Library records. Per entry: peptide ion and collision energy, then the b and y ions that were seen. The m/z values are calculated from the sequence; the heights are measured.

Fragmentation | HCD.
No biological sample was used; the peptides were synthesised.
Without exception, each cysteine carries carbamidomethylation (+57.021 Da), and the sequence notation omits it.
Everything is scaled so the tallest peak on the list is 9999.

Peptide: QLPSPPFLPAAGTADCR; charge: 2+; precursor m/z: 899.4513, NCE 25
- 686.838|9999 = y13²⁺
- 778.880|7319 = y15²⁺
- 918.410|3232 = y9
- 1372.668|1445 = y13
- 1556.753|1445 = y15
- 242.150|895 = b2
- 1275.615|679 = y12
- 335.150|662 = y2
- 1031.494|403 = y10
- 880.493|379 = b8
- 426.235|348 = b4
- 835.422|304 = y16²⁺
- 679.283|301 = y6
- 730.354|271 = y14²⁺
- 1459.700|265 = y14
- 339.203|177 = b3
- 750.320|158 = y7
- 1178.562|149 = y11
- 767.409|104 = b7
- 1463.753|92 = b15
- 175.119|75 = y1
- 521.214|69 = y4
- 1119.620|68 = b11
- 638.311|64 = y12²⁺
- 523.287|61 = b5
- 622.261|60 = y5
- 450.177|52 = y3
- 459.709|32 = y9²⁺

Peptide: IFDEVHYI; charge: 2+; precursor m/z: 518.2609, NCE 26
- 775.362|9999 = y6
- 922.430|6908 = y7
- 261.160|2336 = b2
- 432.224|1693 = y3
- 132.102|933 = y1
- 531.293|933 = y4
- 660.335|904 = y5
- 376.187|688 = b3
- 461.719|531 = y7²⁺
- 295.165|329 = y2
- 741.357|303 = b6

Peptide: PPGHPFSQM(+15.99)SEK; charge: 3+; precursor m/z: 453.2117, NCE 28
- 630.788|9999 = y11²⁺
- 485.221|7499 = y8²⁺
- 389.193|7455 = b4
- 725.313|3589 = y6
- 969.435|3000 = y8
- 872.382|1274 = y7
- 553.750|1233 = y9²⁺
- 147.113|1061 = y1
- 317.161|669 = b6²⁺
- 424.706|630 = b8²⁺
- 510.223|550 = y4
- 498.224|525 = b9²⁺
- 638.281|517 = y5
- 582.261|489 = y10²⁺
- 195.100|474 = b4²⁺
- 363.187|460 = y3
- 360.677|392 = b7²⁺
- 243.627|367 = b5²⁺
- 541.740|264 = b10²⁺
- 633.314|245 = b6
- 252.134|209 = b3
- 606.261|199 = b11²⁺
- 276.155|191 = y2
- 848.405|176 = b8
- 436.695|146 = y7²⁺
- 720.346|124 = b7
- 319.644|27 = y5²⁺

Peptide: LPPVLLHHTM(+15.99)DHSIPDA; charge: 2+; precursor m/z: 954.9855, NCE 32
- 302.135|9999 = y3
- 211.144|5346 = b2
- 747.880|5092 = b13²⁺
- 407.265|4462 = b4
- 520.349|4104 = b5
- 898.443|2453 = y16²⁺
- 770.492|2311 = b7
- 633.433|2086 = b6
- 704.364|2047 = b12²⁺
- 308.197|1477 = b3